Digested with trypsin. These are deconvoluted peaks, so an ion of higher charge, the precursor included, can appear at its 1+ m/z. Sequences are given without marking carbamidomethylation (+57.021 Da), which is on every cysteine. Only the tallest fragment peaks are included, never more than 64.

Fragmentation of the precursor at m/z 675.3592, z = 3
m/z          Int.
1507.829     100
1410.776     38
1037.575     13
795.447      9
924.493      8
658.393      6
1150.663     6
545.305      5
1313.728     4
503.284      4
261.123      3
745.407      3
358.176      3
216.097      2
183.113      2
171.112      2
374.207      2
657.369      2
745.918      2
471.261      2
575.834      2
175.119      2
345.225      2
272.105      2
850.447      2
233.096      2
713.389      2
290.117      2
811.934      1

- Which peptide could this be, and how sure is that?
  LGMTNPPYILEHLAEVAR
Confidence: 0.99

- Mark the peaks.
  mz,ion
171.11,b2
175.12,y1
216.10,int. TN
233.10,int. MT
261.12,int. PY
272.11,int. GMT-18
290.12,int. GMT
345.23,y3
358.18,int. PPY
374.21,int. PYI
471.26,int. PPYI
545.31,y5
575.83,y10(2+)
657.37,y11(2+)
658.39,y6
713.39,int. PPYILE
745.41,y13-18(2+)
795.45,y7
924.49,y8
1037.58,y9
1150.66,y10
1313.73,y11
1410.78,y12
1507.83,y13